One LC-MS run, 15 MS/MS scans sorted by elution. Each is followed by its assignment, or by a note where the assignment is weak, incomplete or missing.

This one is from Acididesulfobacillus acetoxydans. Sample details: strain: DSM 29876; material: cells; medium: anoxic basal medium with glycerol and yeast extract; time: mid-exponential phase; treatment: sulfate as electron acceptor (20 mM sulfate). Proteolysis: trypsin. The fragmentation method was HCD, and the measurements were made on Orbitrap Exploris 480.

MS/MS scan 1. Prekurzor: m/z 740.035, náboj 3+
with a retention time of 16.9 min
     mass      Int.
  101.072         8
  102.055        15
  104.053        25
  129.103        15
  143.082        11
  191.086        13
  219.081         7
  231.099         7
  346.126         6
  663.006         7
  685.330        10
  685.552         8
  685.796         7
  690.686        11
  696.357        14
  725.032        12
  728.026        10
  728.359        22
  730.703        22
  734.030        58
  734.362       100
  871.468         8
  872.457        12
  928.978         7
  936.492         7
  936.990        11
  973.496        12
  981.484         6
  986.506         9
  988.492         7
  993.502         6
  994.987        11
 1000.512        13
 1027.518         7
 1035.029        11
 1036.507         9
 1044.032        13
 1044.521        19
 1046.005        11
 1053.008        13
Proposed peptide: SGEIVREQQSMTEDEIRT(-h2o)K - 0.20; else SGEIVREQQSMTED(-h2o)EIRTK - 0.05; else SGEIVREQQSMTE(-h2o)DEIRTK - 0.05; else SGEIVREQQSMTEDE(-h2o)IRTK - 0.05
Same sequence; the site is what is uncertain.
Fragment ions under the best match: Imm-Q (101.072), Imm-E (102.055), Imm-M (104.053), y1-18 (129.103), int(SM-28) (191.086), int(SM) (219.081), int(TE) (231.099), int(TED) (346.126), p-18(3+) (734.030), p-17(3+) (734.362), y7 (872.457), y8 (973.496), b17(2+) (994.987), b9 (1027.518), b18(2+) (1036.507)

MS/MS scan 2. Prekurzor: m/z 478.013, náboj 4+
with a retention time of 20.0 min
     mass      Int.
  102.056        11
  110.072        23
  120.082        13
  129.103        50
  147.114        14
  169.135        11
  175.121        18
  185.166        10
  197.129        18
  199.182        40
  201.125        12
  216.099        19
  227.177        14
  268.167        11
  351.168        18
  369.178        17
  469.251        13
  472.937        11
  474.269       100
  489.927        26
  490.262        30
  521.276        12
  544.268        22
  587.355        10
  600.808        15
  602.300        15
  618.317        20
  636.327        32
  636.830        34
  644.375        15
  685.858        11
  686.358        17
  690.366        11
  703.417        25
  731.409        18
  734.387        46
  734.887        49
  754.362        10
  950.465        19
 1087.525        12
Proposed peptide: LLTNPVALHGDEKGW(diox)VK - 0.85
Elemental formula: C86H137N23O26; Bond coverage: 9 of 16
Fragment ions: Imm-E (102.056), Imm-H (110.072), y1-18 (129.103), y1 (147.114), a2 (199.182), b2 (227.177), int(PVA) (268.167), y13(3+) (489.927), y13(3+) 13C (490.262), y4 (521.276), y9(2+) (544.268), y10(2+) (600.808), y11(2+) (636.327), y11(2+) 13C (636.830), y12(2+) (685.858), y12(2+) 13C (686.358), y13(2+) (734.387), y13(2+) 13C (734.887), y8 (950.465), y9 (1087.525)

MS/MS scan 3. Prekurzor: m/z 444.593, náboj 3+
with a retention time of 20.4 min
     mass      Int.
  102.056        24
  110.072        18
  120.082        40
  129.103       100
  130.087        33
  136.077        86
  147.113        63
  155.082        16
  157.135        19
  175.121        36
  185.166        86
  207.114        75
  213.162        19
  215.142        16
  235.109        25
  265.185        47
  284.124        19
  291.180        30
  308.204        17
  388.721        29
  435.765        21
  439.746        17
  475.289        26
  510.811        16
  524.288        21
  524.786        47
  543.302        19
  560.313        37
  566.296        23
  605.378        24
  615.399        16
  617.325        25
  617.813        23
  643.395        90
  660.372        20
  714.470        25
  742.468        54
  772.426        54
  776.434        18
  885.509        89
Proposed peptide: VLAYLDT(-h2o)VEKAK - 0.50; else VLAYLD(-h2o)TVEKAK - 0.40
Same sequence; the site is what is uncertain.
Fragment ions under the best match: Imm-E (102.056), y1-18 (129.103), y1-17 (130.087), Imm-Y (136.077), y1 (147.113), a2 (185.166), b2 (213.162), y4 (475.289), y9(2+) (524.786), y10(2+) (560.313), y7 (772.426), y8 (885.509)

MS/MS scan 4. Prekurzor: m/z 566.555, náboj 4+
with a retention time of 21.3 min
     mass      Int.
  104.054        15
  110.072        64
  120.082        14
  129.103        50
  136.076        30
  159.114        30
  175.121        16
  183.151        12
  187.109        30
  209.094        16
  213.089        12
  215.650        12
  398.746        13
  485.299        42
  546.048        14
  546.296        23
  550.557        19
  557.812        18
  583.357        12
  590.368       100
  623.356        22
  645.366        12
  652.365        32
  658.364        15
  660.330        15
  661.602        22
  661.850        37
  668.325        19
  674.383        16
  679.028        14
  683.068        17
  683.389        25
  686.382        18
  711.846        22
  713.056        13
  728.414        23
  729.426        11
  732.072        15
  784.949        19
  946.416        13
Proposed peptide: M(ox)AAHLENYHPLPVTLEVRR with an M+1 precursor - 0.70; else MAAH(ox)LENYHPLPVTLEVRR with an M+1 precursor - 0.05
Same sequence; the site is what is uncertain.
Fragment ions under the best match: Imm-M (104.054), Imm-H (110.072), Imm-Y (136.076), y1 (175.121), y3(2+) (215.650), y8(2+) (485.299), y10(2+) (590.368), y16(3+) (658.364), b8 (946.416)

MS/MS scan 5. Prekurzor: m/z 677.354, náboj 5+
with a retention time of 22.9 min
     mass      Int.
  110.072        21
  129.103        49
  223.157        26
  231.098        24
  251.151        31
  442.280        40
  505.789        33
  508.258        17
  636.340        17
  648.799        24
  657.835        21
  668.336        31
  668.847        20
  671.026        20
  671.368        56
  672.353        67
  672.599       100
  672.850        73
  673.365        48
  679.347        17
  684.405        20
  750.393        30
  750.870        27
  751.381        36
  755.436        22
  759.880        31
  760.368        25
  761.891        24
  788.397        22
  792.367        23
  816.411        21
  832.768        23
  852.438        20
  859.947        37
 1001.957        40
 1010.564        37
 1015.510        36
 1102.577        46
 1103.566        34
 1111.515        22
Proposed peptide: PQSFEKPAHGSGPPTLAGAGGQAVEPSAAELPVAR with an M+1 precursor - 0.55
Fragment ions: Imm-H (110.072), y4 (442.280), y10(2+) (505.789), y6 (684.405), b15-18(2+) (750.870), y7 (755.436), b15(2+) (759.880), b16(2+) (816.411), y10 (1010.564)

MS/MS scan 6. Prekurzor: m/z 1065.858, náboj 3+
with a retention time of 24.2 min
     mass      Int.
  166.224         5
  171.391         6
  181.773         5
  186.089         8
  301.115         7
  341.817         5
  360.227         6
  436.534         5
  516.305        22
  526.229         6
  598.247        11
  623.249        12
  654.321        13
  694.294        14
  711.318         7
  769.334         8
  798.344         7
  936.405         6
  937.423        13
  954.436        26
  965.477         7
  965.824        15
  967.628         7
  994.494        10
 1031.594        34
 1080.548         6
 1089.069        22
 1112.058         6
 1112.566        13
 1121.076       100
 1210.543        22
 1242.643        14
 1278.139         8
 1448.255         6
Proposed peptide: GQDPAGNASGVPGVGGDDLNGVNDPSLKM(ox)VNVK with an M+1 precursor - 0.85
Elemental formula: C132H216N40O50S; Bond coverage: 10 of 32
Fragment ions: b2 (186.089), b3 (301.115), y3 (360.227), y9(2+) (516.305), b6 (526.229), b7-17 (623.249), b8-17 (694.294), b8 (711.318), b9 (798.344), b11-18 (936.405), b11-17 (937.423), b11 (954.436), y19(2+) (994.494), y9 (1031.594), y22-64(2+) (1089.069), y22-18(2+) (1112.058), y22-17(2+) (1112.566), y22(2+) (1121.076), y25(2+) (1242.643), y26(2+) (1278.139)

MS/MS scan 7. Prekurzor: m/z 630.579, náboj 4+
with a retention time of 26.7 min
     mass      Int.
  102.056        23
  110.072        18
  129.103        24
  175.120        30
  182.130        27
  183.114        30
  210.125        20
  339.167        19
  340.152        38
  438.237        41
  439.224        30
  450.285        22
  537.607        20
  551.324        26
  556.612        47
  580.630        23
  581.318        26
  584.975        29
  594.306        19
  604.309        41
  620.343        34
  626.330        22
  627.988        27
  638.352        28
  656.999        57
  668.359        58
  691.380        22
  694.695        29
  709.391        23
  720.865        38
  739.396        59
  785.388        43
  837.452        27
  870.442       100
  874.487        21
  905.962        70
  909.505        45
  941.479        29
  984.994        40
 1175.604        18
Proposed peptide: QVEVLS(-h2o)AAGLEHQHEGLASMFKR - 0.45; else QVE(-h2o)VLSAAGLEHQHEGLASMFKR - 0.35
Same sequence; the site is what is uncertain.
Fragment ions under the best match: Imm-E (102.056), Imm-H (110.072), y1 (175.120), int(LS(-h2o)) (183.114), b2-18 (210.125), b3-18 (339.167), b3-17 (340.152), b4-18 (438.237), b4-17 (439.224), y3 (450.285), b15(3+) (537.607), b5-18 (551.324), b16(3+) (556.612), y15(3+) (580.630), b17(3+) (594.306), y16(3+) (604.309), b6-18 (620.343), y17(3+) (627.988), b6 (638.352), y5 (668.359), b7-18 (691.380), b7 (709.391), y12(2+) (720.865), y6 (739.396), y13(2+) (785.388), b9 (837.452), y15(2+) (870.442), y16(2+) (905.962), y8 (909.505), y17(2+) (941.479), y10 (1175.604)

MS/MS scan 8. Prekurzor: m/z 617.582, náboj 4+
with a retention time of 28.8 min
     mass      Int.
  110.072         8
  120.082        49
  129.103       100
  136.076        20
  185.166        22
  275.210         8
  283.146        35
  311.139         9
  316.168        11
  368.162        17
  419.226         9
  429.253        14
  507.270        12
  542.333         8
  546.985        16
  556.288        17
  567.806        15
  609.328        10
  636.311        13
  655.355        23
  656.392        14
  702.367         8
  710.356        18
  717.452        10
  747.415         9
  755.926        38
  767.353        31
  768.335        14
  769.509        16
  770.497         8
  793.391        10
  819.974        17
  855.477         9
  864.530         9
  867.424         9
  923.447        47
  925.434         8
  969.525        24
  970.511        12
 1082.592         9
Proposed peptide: TPKLDELEHGPW(ox)PSFVTEIKK - 0.30
Fragment ions: Imm-H (110.072), Imm-F (120.082), y1-18 (129.103), y2 (275.210), b12(2+) (710.356), y6 (717.452), b14-18(2+) (793.391), y7 (864.530), b15-17(2+) (867.424)

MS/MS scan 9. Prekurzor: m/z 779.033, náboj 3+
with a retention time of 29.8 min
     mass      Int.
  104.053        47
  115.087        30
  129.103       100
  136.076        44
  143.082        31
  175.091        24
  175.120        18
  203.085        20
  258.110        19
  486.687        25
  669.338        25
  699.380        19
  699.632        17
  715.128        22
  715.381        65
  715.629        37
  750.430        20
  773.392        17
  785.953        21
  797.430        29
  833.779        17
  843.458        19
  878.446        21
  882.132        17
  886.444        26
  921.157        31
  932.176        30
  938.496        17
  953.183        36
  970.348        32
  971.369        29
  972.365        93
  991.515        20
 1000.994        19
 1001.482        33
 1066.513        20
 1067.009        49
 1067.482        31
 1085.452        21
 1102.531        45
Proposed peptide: MAMTESREEETELKEFFAR with an M+1 precursor - 0.15; else MAMTESR(cit)EEETELKEFFAR - 0.15
The 1 Da shift has two readings: isotope or deamidation.
Fragment ions under the best match: Imm-M (104.053), a2 (175.091), y1 (175.120), b2 (203.085), y5 (669.338), y6 (797.430), y16(2+) (1000.994), y17(2+) (1066.513), y17(2+) 13C (1067.009)

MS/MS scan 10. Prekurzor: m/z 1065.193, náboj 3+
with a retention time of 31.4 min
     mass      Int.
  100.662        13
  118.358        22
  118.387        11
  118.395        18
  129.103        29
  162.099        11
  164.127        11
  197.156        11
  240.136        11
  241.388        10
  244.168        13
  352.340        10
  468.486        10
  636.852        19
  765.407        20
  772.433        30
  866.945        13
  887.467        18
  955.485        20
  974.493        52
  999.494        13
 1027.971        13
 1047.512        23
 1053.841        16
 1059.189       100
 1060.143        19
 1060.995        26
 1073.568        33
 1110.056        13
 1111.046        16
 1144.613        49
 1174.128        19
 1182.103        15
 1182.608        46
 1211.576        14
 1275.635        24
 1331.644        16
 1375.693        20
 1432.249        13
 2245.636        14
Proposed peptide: EAENSLADYRAQ(deam)LSDQEKAVSDLQENLR - 0.70; else EAENSLADYRAQLSDQ(deam)EKAVSDLQENLR - 0.10
Same sequence; the site is what is uncertain.
Fragment ions under the best match: y11(2+) (636.852), y13(2+) (765.407), y6 (772.433), y7 (887.467), y25(3+) (955.485), y8 (974.493), p-18(3+) (1059.189), b19(2+) (1060.995), y9 (1073.568), y10 (1144.613), y20(2+) (1182.608), b22(2+) (1211.576), y22(2+) (1275.635), y24(2+) (1375.693)

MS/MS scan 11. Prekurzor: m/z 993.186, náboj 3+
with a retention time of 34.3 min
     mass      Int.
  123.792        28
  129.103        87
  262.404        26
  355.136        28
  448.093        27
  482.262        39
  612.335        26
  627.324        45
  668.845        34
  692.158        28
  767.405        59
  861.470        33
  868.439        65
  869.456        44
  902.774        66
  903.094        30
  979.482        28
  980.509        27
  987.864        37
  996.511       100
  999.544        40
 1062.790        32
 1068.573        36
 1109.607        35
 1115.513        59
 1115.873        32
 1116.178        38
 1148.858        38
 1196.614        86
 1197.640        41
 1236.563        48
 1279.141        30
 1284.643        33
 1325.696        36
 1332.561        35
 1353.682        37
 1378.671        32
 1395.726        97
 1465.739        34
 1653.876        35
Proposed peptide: GVAKGLDGLDAANATQVAQSLQTGVETAYK with an M+1 precursor - 0.75; else GVAKGLDGLDAANATQ(deam)VAQSLQTGVETAYK - 0.10
The 1 Da shift has two readings: isotope or deamidation.
Fragment ions under the best match: a2 (129.103), y4 (482.262), b14(2+) (627.324), b15-18(2+) (668.845), y7 (767.405), y8 (868.439), y9-17 (979.482), b11-17 (980.509), y9 (996.511), b12 (1068.573), y11 (1196.614), y13-17 (1378.671), y13 (1395.726), b16-17 (1465.739)

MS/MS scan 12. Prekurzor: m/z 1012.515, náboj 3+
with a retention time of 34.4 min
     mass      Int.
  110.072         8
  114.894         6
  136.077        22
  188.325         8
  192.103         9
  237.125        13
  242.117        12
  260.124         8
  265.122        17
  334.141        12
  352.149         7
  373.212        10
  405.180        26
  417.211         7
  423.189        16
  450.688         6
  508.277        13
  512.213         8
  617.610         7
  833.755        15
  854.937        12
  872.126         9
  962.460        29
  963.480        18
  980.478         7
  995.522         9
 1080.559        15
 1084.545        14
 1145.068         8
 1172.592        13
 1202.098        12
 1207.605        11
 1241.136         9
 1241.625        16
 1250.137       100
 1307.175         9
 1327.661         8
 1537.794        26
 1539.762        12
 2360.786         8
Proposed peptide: YTSALPNQGDLSLHPIGTGPFMFKEWK with an M+1 precursor - 0.85
Elemental formula: C141H208N34O39S; Bond coverage: 7 of 26
Fragment ions: Imm-H (110.072), Imm-Y (136.077), a2 (237.125), int(TSA-18) (242.117), int(TSA) (260.124), b2 (265.122), b3-18 (334.141), b3 (352.149), int(TSAL) (373.212), b4-18 (405.180), b4 (423.189), int(PNQGD) (512.213), y19(2+) (1080.559), y22-18(2+) (1241.136), y22-17(2+) (1241.625), y22(2+) (1250.137), y11 (1327.661), y13 (1537.794)

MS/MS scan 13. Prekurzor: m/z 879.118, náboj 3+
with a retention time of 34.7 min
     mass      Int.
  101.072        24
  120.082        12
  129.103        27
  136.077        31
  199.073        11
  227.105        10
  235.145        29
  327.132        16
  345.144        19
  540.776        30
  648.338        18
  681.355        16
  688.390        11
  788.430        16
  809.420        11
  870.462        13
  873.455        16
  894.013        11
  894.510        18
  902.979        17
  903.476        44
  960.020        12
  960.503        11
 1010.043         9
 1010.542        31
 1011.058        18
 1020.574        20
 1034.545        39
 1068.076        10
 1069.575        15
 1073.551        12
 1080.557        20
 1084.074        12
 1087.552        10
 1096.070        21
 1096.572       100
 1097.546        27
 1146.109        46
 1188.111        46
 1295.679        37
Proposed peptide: DTQVGDTITEAEN(deam)PALFALPGYRR - 0.60
Fragment ions: Imm-Q (101.072), Imm-F (120.082), Imm-Y (136.077), b2-18 (199.073), b3-18 (327.132), b3 (345.144), y12(2+) (688.390), y14(2+) (788.430), y16(2+) (903.476), y17(2+) (960.020), y18(2+) (1010.542), y20-18(2+) (1087.552), y20(2+) (1096.572), y21(2+) (1146.109)

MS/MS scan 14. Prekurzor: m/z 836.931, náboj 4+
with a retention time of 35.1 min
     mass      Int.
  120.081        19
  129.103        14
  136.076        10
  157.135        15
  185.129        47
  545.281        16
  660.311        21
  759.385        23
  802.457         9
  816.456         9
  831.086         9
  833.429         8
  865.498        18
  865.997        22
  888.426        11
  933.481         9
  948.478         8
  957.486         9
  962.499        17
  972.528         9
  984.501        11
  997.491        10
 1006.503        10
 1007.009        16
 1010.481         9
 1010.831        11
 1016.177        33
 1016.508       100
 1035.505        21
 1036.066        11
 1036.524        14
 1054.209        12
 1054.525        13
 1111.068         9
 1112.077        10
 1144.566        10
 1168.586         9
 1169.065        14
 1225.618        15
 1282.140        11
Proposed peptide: IAIPSNGELLDAHFGRAQAFTVFEVDGNQAR with an M+1 precursor - 0.35; else IAIPSN(deam)GELLDAHFGRAQAFTVFEVDGNQAR - 0.20
The 1 Da shift has two readings: isotope or deamidation.
Fragment ions under the best match: Imm-F (120.081), a2 (157.135), b2 (185.129), y5 (545.281), y6 (660.311), y7 (759.385), y8 (888.426), y17(2+) (933.481), b19-18(2+) (972.528), y18(2+) (1007.009), y28(3+) (1016.177), y28(3+) 13C (1016.508), y9 (1035.505), y20(2+) (1111.068), y21(2+) (1168.586)

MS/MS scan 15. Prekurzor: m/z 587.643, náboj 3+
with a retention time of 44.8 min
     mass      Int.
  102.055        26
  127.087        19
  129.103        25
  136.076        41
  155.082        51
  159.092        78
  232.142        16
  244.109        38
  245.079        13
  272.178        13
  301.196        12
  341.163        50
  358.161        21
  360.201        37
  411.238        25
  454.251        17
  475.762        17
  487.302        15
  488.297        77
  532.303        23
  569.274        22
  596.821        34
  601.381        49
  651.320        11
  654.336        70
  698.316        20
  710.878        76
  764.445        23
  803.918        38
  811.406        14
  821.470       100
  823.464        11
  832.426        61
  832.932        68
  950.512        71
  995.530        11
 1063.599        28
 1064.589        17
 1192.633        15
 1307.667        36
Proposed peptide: PGWLDELEGYIKQGR - 0.99
Elemental formula: C80H121N21O24; Bond coverage: 13 of 14; Termini: one end was not made by the enzyme
Fragment ions: Imm-E (102.055), a2 (127.087), Imm-Y (136.076), b2 (155.082), Imm-W (159.092), y2 (232.142), int(GW) (244.109), int(DE) (245.079), y5(2+) (301.196), b3 (341.163), int(LDE) (358.161), y3 (360.201), y7(2+) (411.238), b4 (454.251), y8(2+) (475.762), y4 (488.297), y9(2+) (532.303), b5 (569.274), y10(2+) (596.821), y5 (601.381), y11(2+) (654.336), b6 (698.316), y12(2+) (710.878), y6 (764.445), y13(2+) (803.918), b7 (811.406), y7 (821.470), y14(2+) (832.426), y14(2+) 13C (832.932), y8 (950.512), y9 (1063.599), y10 (1192.633), y11 (1307.667)